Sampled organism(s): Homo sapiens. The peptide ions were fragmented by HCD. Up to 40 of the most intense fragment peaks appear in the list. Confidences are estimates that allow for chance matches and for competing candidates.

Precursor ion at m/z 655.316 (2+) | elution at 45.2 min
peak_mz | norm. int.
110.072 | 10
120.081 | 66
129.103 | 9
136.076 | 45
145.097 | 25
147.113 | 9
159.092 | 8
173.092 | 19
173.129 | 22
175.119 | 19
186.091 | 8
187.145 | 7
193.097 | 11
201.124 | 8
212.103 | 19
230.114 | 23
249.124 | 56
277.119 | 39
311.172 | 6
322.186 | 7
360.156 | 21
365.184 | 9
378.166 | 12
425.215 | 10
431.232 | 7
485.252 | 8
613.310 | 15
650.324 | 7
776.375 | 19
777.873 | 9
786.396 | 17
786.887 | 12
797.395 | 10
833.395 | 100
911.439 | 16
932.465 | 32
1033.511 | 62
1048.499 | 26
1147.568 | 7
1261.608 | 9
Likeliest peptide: FETVGYQYFR
Certainty: confident
Mods: none | Molecular formula: C63H84N14O17 | Monoisotopic mass: 1308.6139 Da | Intensity explained: 64% | Precursor neutral mass: 1308.617 Da
Ion assignments: 833.395 -> y6+; 120.081 -> imm. F; 1033.511 -> y8+; 249.124 -> a2+; 136.076 -> imm. Y; 277.119 -> b2+; 932.465 -> y7+; 173.129 -> TV-CO internal; 360.156 -> b3-H2O+; 175.119 -> y1+; 776.375 -> y5+; 613.310 -> y4+; 378.166 -> b3+; 485.252 -> y3+; 201.124 -> TV internal; 322.186 -> y2+